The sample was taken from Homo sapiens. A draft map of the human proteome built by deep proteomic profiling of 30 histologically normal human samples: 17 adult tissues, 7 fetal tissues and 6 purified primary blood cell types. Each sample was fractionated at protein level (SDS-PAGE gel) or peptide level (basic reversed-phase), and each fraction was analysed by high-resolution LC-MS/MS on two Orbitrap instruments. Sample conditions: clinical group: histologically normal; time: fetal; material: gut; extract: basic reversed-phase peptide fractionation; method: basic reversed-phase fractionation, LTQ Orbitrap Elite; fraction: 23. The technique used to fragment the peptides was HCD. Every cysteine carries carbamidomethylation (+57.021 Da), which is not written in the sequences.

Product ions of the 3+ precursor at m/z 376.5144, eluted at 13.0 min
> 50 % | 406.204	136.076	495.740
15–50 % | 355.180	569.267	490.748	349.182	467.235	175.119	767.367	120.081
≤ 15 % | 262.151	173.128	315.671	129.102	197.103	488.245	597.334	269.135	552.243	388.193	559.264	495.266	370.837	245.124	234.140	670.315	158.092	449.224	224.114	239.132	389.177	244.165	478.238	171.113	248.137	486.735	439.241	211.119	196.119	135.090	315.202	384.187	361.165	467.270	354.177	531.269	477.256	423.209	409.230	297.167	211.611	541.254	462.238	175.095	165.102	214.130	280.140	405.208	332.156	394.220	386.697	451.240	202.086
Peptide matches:
#1 M(+15.99)GRPTYGSSR (confident)
Mods: oxidation on M1 | Formula: C45H74N16O16S | Calculated mass: 1126.5189 Da | Precursor mass error: +2.2 ppm | Explained intensity: 61% | Cleavages seen: 9 of 9 | Source protein: Transformer-2 protein homolog beta (TRA2B, P62995) | Position in protein: 208-217 | Measured neutral mass: 1126.521 Da | Order not shown by the fragments: none
Assignments:
imm Y 136.076
y1-NH3 158.092
y3 2+ 175.095
y1 175.119
int GR 214.130
y2-NH3 245.124
y2 262.151
b5 2+ 280.140
b3-CH4SO 297.167
y3-NH3 332.156
y3 349.182
precursor-CH4SO 3+ 355.180
b3 361.165
precursor-NH3 3+ 370.837
y7 2+ 384.187
y4-H2O 388.193
y4-NH3 389.177
b4-CH4SO 394.220
y4 406.204
y8 2+ 462.238
y9 2+ 490.748
b5-CH4SO 495.266
a5 531.269
b5-H2O 541.254
y5-NH3 552.243
b5 559.264
y5 569.267
y6 670.315
y7 767.367